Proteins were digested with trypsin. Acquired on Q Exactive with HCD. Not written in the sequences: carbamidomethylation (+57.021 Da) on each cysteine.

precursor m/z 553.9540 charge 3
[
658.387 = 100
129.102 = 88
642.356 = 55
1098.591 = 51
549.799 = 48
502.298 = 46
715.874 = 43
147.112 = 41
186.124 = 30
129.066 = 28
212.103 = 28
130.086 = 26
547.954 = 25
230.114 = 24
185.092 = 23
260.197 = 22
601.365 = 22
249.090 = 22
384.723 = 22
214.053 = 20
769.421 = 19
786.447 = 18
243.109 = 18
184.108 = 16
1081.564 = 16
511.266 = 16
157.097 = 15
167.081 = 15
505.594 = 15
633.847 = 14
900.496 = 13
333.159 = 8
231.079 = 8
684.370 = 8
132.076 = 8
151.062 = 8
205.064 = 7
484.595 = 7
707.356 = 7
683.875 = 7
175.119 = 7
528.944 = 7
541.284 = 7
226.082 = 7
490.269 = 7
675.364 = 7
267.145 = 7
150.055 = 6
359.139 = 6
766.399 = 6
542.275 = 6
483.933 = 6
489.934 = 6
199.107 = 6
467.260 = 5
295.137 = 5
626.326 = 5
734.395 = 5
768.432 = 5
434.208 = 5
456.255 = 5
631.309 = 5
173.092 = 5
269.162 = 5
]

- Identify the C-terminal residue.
  Residue: lysine (K).

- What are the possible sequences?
  GATM(ox)GKPTNQGVNQLK [secure]

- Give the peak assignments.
  129.066: b2, 129.102: y1-H2O, 130.086: y1-NH3, 147.112: y1, 157.097: int GV, 173.092: int AT, 186.124: int GK, 199.107: int PT, 205.064: int M(ox)G, 212.103: b3-H2O, 230.114: b3, 231.079: int TM(ox)-H2O, 243.109: int NQ, 249.090: int TM(ox), 260.197: y2, 333.159: int M(ox)GK, 359.139: b4-H2O, 434.208: int TM(ox)GK, 502.298: y4, 511.266: y14 3+, 541.284: y10-NH3 2+, 547.954: p-H2O 3+, 549.799: y10 2+, 601.365: y5, 633.847: y12-NH3 2+, 642.356: y12 2+, 658.387: y6, 683.875: y13-CH4SO 2+, 707.356: y13-NH3 2+, 715.874: y13 2+, 734.395: y14-CH4SO 2+, 766.399: y14 2+, 769.421: y7-NH3, 786.447: y7, 900.496: y8, 1081.564: y10-NH3, 1098.591: y10